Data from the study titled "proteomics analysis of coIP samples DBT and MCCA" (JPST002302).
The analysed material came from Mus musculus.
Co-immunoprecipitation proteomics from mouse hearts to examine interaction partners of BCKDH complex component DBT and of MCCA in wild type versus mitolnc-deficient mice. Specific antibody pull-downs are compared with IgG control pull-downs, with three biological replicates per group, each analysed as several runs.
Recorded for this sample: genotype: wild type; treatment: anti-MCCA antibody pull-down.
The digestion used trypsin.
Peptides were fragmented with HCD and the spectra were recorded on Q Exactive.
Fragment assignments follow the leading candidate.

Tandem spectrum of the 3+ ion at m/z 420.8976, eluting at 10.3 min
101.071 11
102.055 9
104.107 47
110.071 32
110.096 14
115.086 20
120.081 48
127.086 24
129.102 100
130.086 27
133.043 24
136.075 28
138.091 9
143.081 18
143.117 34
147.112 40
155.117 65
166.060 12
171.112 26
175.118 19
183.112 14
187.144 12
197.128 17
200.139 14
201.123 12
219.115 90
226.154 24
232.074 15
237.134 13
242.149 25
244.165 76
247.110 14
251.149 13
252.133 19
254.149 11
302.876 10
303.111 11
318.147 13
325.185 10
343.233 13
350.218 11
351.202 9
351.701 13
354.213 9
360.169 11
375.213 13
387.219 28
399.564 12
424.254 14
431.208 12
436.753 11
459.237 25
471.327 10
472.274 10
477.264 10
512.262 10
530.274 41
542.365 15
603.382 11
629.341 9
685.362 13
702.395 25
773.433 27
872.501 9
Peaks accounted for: 147.112 = y1 +K, 244.165 = y2 +P, 343.233 = y3 +V, 471.327 = y4 +K, 542.365 = y5 +A, 702.395 = y6 +C(cam), 351.701 = y6²⁺, 773.433 = y7 +A, 387.219 = y7²⁺, 872.501 = y8 +V, 436.753 = y8²⁺, 472.274 = y9²⁺ +A, 247.110 = b2 +M(ox)V, 318.147 = b3 +A, 129.102 = y1-H2O, 130.086 = y1-NH3, 226.154 = y2-H2O, 685.362 = y6-NH3, 183.112 = b2-CH4SO, 254.149 = b3-CH4SO, 325.185 = b4-CH4SO, 424.254 = b5-CH4SO, 219.115 = a2, 399.564 = p-CH4SO³⁺, 242.149 = VAA internal, 303.111 = AC(cam)A internal, 360.169 = C(cam)AK internal, 431.208 = AC(cam)AK internal, 459.237 = C(cam)AKV internal, 133.043 = imm(C(cam))
Sequences that fit:
1. M(ox)VAAVAC(cam)AKVPK	0.99
Modifications: oxidation on M1 and carbamidomethylation on C7
Precursor error: -1.6 ppm
Share of listed intensity explained: 52%
Cleavages seen: 10 of 11
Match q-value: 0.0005
Source protein: Methylcrotonoyl-CoA carboxylase beta chain, mitochondrial (Mccc2, Q3ULD5)
Residues: 425-436
Species: Mus musculus
Neutral mass: 1259.671 Da
Stretches of unproven order: M1-V2